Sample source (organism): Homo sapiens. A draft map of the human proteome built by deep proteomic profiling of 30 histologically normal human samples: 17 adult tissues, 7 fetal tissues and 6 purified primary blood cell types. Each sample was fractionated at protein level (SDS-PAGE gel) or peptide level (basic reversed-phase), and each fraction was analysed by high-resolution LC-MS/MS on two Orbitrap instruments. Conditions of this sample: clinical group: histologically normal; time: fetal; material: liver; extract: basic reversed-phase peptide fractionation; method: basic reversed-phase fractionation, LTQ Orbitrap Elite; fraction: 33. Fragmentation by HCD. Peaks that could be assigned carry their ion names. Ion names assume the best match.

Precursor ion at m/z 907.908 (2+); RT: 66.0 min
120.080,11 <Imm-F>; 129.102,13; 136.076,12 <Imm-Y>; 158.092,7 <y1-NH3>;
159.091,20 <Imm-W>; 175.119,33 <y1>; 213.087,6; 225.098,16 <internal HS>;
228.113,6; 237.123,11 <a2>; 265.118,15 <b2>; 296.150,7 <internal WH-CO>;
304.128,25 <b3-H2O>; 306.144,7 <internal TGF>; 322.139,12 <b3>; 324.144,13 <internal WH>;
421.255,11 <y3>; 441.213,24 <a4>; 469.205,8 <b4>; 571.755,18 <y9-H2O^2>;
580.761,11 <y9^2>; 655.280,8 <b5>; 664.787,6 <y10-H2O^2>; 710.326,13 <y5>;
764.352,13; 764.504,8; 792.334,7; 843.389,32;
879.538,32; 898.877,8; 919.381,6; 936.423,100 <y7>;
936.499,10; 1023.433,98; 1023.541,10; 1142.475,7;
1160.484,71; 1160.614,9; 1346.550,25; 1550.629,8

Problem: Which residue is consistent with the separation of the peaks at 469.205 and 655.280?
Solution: The spacing comes out at 186.075. That corresponds to tryptophan (W), residue mass 186.079.

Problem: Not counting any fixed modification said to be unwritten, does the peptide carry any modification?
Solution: Modified: yes (carbamidomethylation on C10).

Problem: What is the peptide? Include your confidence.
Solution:
1. YTGFWHSPEC(+57.02)EFVR - 99%

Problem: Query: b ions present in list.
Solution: b2, b3, b4 and b5.

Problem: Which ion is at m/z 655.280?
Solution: The peak at m/z 655.280 is b5: the first 5 residues (YTGFW), charge 1+.